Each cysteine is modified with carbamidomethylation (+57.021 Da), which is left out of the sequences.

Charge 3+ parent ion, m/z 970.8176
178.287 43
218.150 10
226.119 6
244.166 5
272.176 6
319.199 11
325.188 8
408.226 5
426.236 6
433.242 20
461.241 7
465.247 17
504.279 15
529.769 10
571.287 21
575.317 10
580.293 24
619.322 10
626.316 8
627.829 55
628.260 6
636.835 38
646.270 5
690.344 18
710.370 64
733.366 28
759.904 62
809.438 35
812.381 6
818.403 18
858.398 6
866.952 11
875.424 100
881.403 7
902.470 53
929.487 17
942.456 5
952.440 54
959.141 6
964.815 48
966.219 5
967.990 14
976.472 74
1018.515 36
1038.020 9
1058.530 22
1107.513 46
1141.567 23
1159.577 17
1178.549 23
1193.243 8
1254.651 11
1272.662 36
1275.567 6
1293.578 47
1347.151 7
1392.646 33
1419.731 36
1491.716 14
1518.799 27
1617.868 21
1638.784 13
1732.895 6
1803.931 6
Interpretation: [Gln->pyro-Glu]-QVHASINPVETLFVVDAMTGQDAANTAK (high)
PTMs: cyclisation to pyroglutamate on the N-terminus | Bonds covered: 20 of 27 | Source protein: Signal recognition particle protein (ffh, P0AGD9) | Taxon: Escherichia coli | Stretches of unproven order: Q1-I6, P8-V9, A27-K28
Peak assignments: {"875.42": "y9", "976.47": "y10", "710.37": "b13 2+", "759.90": "b14 2+", "627.83": "b12-H2O 2+", "902.47": "b17 2+", "964.82": "precursor-H2O 3+", "1293.58": "y13", "1107.51": "y11", "636.84": "b12 2+", "1419.73": "b13", "1018.52": "b19 2+", "1272.66": "b12", "809.44": "b15 2+", "1392.65": "y14", "733.37": "b7", "1518.80": "b14", "580.29": "b11 2+", "1141.57": "b11-H2O", "1178.55": "y12", "1058.53": "b10", "1617.87": "b15", "571.29": "b11-H2O 2+", "433.24": "y4", "690.34": "y7", "818.40": "y8", "929.49": "b9", "1159.58": "b11", "465.25": "b9 2+", "504.28": "y5", "967.99": "b18 2+", "1491.72": "y15", "1638.78": "y16", "866.95": "b16 2+", "1254.65": "b12-H2O", "319.20": "y3", "529.77": "b10 2+", "575.32": "y6", "218.15": "y2", "619.32": "b6", "1038.02": "b20-H2O 2+", "325.19": "internal INP", "1347.15": "b26 2+", "461.24": "internal FVVD", "1275.57": "y13-H2O", "858.40": "y9-NH3", "1803.93": "b17", "1732.90": "b16"}

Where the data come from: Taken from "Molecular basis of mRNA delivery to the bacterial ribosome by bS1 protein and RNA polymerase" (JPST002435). Sample species: Escherichia coli. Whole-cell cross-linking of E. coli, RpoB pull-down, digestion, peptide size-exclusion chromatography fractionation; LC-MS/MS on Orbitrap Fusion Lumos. Sample details: fraction: peptide SEC fraction 6. Protease for the digest: trypsin. Mass spectrometer Orbitrap Fusion Lumos, fragmentation HCD.